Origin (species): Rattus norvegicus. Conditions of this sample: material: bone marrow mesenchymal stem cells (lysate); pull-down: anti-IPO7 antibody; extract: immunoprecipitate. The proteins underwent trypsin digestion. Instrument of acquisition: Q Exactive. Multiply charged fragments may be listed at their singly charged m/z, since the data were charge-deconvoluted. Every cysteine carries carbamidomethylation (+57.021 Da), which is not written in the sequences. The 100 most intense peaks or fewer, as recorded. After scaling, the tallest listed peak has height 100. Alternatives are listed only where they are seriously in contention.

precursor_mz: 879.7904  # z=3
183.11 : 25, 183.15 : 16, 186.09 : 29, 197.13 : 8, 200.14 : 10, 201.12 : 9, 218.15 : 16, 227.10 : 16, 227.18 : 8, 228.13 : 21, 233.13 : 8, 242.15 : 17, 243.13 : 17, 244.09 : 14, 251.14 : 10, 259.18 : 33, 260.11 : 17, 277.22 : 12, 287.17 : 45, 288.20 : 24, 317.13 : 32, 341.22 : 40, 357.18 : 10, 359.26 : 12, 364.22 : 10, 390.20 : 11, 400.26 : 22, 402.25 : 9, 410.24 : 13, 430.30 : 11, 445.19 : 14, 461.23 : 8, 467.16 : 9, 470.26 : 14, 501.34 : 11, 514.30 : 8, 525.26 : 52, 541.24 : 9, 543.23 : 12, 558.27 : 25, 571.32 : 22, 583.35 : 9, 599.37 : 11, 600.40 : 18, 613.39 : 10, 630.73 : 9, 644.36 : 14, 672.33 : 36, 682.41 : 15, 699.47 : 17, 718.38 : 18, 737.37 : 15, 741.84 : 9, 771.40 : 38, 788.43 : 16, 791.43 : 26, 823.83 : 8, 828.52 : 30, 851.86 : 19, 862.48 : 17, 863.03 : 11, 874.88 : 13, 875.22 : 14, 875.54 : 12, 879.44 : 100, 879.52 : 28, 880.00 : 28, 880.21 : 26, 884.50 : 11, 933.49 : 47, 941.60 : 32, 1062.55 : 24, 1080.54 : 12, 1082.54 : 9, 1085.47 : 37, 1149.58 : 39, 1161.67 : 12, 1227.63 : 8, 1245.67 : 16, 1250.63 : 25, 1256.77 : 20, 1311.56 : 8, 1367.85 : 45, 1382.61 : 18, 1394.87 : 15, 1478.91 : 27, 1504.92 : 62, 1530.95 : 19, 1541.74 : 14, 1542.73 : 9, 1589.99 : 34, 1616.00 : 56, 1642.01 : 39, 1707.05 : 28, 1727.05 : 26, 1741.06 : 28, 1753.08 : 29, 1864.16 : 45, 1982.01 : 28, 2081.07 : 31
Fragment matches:
b_2 183.11
y_2 288.20
y_3 402.25
b_4 410.24
b_5 525.26
y_5 644.36
b_6 672.33
b_7 771.40
y_6 791.43
y_7 862.48
b_8 884.50
y_8 933.49
y_9 1062.55
y_10 1149.58
y_11 1250.63
Proposed sequence: [Delta:H(2)C(2)]-VGVQDFVLLENFTSEAAFIENLR - high
Calculated monoisotopic mass: 2636.3486 Da | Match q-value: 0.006 | Observed mass: 2636.349 Da